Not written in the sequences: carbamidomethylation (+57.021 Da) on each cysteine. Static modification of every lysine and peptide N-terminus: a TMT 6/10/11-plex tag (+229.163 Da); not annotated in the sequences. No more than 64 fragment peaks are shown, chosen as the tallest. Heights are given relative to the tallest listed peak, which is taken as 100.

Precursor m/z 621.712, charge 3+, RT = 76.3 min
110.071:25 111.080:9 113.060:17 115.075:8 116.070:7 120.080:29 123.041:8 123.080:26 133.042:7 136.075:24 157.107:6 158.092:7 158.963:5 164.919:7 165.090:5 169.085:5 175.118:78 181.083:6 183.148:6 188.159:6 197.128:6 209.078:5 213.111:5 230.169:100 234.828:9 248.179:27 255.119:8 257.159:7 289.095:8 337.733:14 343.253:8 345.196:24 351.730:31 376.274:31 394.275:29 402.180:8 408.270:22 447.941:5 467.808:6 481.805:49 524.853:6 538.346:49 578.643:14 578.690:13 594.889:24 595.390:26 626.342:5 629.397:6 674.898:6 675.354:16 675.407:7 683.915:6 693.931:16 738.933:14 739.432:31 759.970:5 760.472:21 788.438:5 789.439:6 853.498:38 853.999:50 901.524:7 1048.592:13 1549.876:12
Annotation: 120.080 F immonium; 133.042 C(cam) immonium; 157.107 y1-H2O; 158.092 y1-NH3; 175.118 y1; 230.169 whole tag; 257.159 y2-NH3; 345.196 b1; 351.730 b2²⁺; 402.180 internal ICQ; 408.270 b3²⁺; 481.805 b4²⁺; 538.346 b5²⁺; 594.889 b6²⁺; 595.390 b6²⁺ isotope; 674.898 b7²⁺; 675.354 y5; 738.933 b8²⁺; 759.970 y10²⁺; 788.438 y6; 901.524 y7; 1048.592 y8
Shortlist:
  DKIFLICQIVR | confident
Modifications: only the fixed ones | Calculated mass: 1862.1218 Da | Explained intensity: 49% | Bonds covered: 9 of 10 | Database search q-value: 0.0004 | Species: Mus musculus | Order not fixed by the main ion series: I9-V10

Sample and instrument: The sample was prepared from Mus musculus. Recorded for this sample: material: CD4+ T cell blasts; extract: streptavidin affinity purification; mixed: p110δ-AviTag vs control pull-down, unstimulated vs TCR-stimulated. Proteins were cut into peptides with trypsin. Which instrument and fragmentation? Q Exactive Plus and HCD.